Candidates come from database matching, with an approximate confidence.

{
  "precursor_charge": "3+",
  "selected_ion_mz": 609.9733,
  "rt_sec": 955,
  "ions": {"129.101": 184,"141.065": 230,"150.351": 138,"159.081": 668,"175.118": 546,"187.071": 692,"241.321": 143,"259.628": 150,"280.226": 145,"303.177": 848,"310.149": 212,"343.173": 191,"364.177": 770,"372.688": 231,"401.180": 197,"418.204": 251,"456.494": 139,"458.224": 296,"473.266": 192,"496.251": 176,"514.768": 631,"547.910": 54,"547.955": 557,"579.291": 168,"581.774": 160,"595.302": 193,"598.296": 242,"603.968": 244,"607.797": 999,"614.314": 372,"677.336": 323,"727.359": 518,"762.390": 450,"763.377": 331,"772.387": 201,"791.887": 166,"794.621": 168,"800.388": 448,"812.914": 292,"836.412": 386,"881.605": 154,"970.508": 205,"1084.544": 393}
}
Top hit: GETGLRGEIGNP[Oxidation]GRDGAR
Probability correct: 0.70
Other candidates: other - 0.30
Neutral mass: 1826.898 Da
Assignments: 175.118 -> y1 +R, 303.177 -> y3 +GA, 418.204 -> y4 +D, 372.688 -> y7 2+ +P[Oxidation]GR, 514.768 -> y10 2+ +IGN, 579.291 -> y11 2+ +E, 607.797 -> y12 2+ +G, 547.955 -> y16 3+, 187.071 -> b2 +GE, 458.224 -> b5 +TGL, 614.314 -> b6 +R, 800.388 -> b8 +GE, 970.508 -> b10 +IG, 1084.544 -> b11 +N, 763.377 -> b15 2+, 791.887 -> b16 2+ +G, 401.180 -> y4-NH3, 727.359 -> y7-NH3, 364.177 -> y7-NH3 2+, 677.336 -> y13-NH3 2+, 762.390 -> y15-NH3 2+, 812.914 -> y16-NH3 2+, 603.968 -> parent-H2O 3+, 343.173 -> RGE internal

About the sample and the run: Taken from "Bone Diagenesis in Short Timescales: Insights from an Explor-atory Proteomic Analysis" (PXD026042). Organism: Rattus rattus. Bone decalcified in 10% formic acid; the insoluble pellet was extracted with guanidine hydrochloride, buffer-exchanged, reduced, alkylated, trypsin-digested and C18-desalted; nanoLC-MS/MS on a Q Exactive Plus with a top-10 DDA method. Conditions of this sample: material: limb bone; extract: acid-insoluble guanidine hydrochloride extract. Cleaved with trypsin.